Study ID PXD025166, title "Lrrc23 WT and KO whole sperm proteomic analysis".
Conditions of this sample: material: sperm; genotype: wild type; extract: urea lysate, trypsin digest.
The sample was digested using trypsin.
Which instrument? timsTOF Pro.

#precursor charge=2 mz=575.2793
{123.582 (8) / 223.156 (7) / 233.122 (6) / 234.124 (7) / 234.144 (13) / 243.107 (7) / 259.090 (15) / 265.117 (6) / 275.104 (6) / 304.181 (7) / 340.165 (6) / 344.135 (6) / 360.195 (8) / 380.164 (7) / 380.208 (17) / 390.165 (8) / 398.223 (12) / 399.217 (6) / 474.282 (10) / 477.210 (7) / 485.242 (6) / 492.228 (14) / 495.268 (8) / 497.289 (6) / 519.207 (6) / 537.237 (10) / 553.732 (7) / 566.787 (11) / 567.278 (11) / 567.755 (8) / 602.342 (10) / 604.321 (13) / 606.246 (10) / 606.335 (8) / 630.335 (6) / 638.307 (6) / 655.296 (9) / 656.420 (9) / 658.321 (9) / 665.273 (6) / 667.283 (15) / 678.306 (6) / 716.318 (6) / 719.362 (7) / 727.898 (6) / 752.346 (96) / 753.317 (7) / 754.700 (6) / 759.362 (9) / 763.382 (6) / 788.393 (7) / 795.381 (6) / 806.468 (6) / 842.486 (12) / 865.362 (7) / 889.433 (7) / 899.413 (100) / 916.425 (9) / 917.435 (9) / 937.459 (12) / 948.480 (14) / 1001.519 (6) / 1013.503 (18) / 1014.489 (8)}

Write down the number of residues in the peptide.
It contains 9 residues.

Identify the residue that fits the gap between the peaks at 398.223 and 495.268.
The difference is 97.045, which corresponds to proline (P), residue mass 97.053.

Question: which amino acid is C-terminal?
It is lysine (K).

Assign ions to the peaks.
y2 +SK = 234.144 | y4 +EE = 492.228 | y5 +Y = 655.296 | y6 +P = 752.346 | y7 +F = 899.413 | b3 +HLF = 398.223 | b4 +P = 495.268 | b7 +YEE = 916.425 | b3-H2O = 380.208 | a2 = 223.156 | int(PYE) = 390.165 | int(PYEE) = 519.207 | int(FPYE) = 537.237 | b7+i = 917.435

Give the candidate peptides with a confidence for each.
HLFPYEESK
Match probability: 99%
Next best: none

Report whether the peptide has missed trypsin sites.
No missed cleavages.

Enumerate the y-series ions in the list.
y2, y4, y5, y6 and y7.

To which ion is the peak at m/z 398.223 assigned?
At m/z 398.223: b3, corresponding to the first 3 residues (HLF), charge 1+.